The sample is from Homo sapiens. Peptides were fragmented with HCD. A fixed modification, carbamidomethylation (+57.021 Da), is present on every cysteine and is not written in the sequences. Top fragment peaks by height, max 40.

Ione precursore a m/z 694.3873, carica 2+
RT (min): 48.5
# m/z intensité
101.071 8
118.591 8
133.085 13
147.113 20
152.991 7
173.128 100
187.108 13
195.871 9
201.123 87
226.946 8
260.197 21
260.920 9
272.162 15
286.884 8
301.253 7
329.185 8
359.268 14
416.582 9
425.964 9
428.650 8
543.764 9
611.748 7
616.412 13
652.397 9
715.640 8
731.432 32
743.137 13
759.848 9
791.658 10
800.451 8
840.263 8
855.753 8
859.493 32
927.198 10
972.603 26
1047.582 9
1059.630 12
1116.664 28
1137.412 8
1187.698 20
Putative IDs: {"SLAGSLQDSGIVLK": "90%"}
PTMs: none | Elemental formula: C60H106N16O21 | Share of listed intensity explained: 53% | Bonds covered: 9 of 13 | Taxon: Homo sapiens | Observed mass: 1386.760 Da | Stretches of unproven order: S1-L2, S5-L6, S9-I11
Fragment annotation:
147.11,y1
260.20,y2
359.27,y3
616.41,y6
731.43,y7
859.49,y8
201.12,b2
272.16,b3
329.19,b4
173.13,a2
101.07,Imm-Q